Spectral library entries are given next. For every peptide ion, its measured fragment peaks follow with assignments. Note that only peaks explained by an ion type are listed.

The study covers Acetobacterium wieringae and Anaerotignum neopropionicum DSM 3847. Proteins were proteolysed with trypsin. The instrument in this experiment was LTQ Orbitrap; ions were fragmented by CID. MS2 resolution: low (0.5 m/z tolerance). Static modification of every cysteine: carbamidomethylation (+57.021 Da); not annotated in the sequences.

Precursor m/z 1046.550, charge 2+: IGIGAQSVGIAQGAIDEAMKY
540.19 44 b_6
641.24 88 y_5
708.24 138 b_8-H2O
726.46 71 b_8
756.18 188 y_6
765.51 47 b_9-H2O
766.25 53 b_9-NH3
869.59 131 y_7
878.49 105 b_10-H2O
896.39 228 b_10
897.35 39 b_10 M+1
940.54 36 y_8
961.61 60 y_19^2
967.38 76 b_11
997.63 331 y_9
1077.45 54 b_12-H2O
1095.37 153 b_12
1108.45 135 y_10-NH3
1109.41 45 y_10-NH3 M+1
1125.55 132 y_10
1126.53 50 y_10 M+1
1196.56 542 y_11
1197.66 203 y_11 M+1
1206.66 37 b_14-NH3
1223.48 99 b_14
1318.52 58 b_15-H2O
1336.56 162 b_15
1337.45 47 b_15 M+1
1366.65 999 y_13
1367.60 276 y_13 M+1
1465.50 189 y_14
1552.72 276 y_15
1553.80 78 y_15 M+1
1580.73 88 b_17
1680.80 37 y_16
1682.00 40 y_16 M+1
1782.58 107 b_19
1783.39 75 b_19 M+1
ID confidence: highly likely, 90%

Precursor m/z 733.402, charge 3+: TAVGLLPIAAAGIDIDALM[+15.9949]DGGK
376.15 156 y_4
442.41 256 b_5
518.30 223 b_12^2
523.44 320 y_5
555.25 207 b_6
646.54 107 y_13^2
681.81 96 y_14^2
707.56 258 y_7
781.91 295 b_17^2
822.25 999 y_8
838.49 355 b_18^2
878.88 340 y_18^2
935.39 238 y_9
963.89 629 y_20^2
1013.38 374 y_21^2
1017.67 141 b_22-H2O^2 or b_12-H2O
1163.74 124 y_11
1220.43 148 y_12
1263.60 146 b_14
ID confidence: highly likely, 90%

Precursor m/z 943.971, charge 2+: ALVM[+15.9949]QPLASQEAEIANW
390.16 219 y_3
559.24 483 b_5
769.32 359 b_7
840.41 840 b_8
935.00 326 p-H2O^2
1047.15 512 y_9
1048.24 154 y_9 M+1
1118.16 318 y_10
1184.29 287 b_11
1255.46 182 b_12
1328.58 197 y_12
1456.75 231 y_13
1497.53 999 b_14
1568.51 811 b_15
1603.68 311 y_14
ID confidence: almost certain, 99%

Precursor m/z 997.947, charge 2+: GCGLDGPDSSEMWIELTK
360.12 76 a_4
475.20 70 a_5
485.28 71 b_5-H2O
490.29 298 y_4
503.20 187 b_5
504.11 52 b_5 M+1
603.38 205 y_5
772.20 88 b_8
789.49 297 y_6
790.55 86 y_6 M+1
859.47 62 b_9
880.68 148 y_16-H2O^2
889.60 352 y_16^2
920.40 142 y_7
946.36 68 b_10
989.05 136 p-H2O^2
1075.54 72 b_11
1136.35 181 y_9
1137.36 124 y_9 M+1
1188.29 120 b_12-H2O
1189.35 55 b_12-H2O M+1
1205.66 56 y_10-H2O
1206.38 130 b_12
1223.46 242 y_10
1374.33 83 b_13-H2O
1375.44 71 b_13-H2O M+1
1392.35 106 b_13
1435.33 437 y_12
1436.15 427 y_12 M+1
1492.83 999 y_13
1493.70 613 y_13 M+1
1505.62 288 b_14
1506.52 88 b_14 M+1
1589.65 90 y_14-H2O
1607.59 576 y_14
1608.59 306 y_14 M+1
1634.45 133 b_15
1635.53 110 b_15 M+1
1747.64 116 b_16
1748.59 55 b_16 M+1
1777.67 50 y_16
ID confidence: almost certain, 99%